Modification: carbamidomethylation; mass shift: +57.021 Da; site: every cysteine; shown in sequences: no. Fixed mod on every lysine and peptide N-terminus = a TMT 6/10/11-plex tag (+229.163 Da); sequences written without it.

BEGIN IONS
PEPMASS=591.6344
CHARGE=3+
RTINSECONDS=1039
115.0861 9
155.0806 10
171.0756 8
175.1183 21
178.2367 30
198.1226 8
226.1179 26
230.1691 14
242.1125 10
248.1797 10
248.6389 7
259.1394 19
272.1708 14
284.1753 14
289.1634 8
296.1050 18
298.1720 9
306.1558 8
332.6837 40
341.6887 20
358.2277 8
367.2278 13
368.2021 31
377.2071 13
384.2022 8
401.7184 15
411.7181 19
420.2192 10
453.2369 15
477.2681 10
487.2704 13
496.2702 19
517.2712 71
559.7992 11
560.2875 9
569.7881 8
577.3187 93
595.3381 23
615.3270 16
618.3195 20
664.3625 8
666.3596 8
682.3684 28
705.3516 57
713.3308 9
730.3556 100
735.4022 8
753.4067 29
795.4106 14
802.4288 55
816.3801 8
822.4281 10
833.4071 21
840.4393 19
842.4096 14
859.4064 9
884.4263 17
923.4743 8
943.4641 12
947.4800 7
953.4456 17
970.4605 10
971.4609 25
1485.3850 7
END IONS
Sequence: QEQDPGSPQPAHPR (0.99)
Chemical formula: C72[13C]4H118N23[15N]O25; Error: +0.5 ppm; Intensity explained: 38%; Cleavages seen: 9 of 13; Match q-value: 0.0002; Stretches of unproven order: P5-G6, P8-Q9, P10-H12
Assignments: 175.1183 -> y1, 230.1691 -> intact tag, 242.1125 -> internal PGS, 272.1708 -> y2, 289.1634 -> y5++, 306.1558 -> internal PAH, 358.2277 -> b1, 401.7184 -> y7++, 487.2704 -> b2, 560.2875 -> y5-NH3, 577.3187 -> y5, 615.3270 -> b3, 713.3308 -> b4-NH3, 730.3556 -> b4, 802.4288 -> y7, 884.4263 -> b6, 943.4641 -> a7, 953.4456 -> b7-H2O, 971.4609 -> b7

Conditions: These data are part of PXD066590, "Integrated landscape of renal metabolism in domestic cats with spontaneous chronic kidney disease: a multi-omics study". Organism: Felis catus. Sample conditions: material: kidney cortex. The protease here was trypsin. Mass spectrometer used: Orbitrap Fusion Lumos.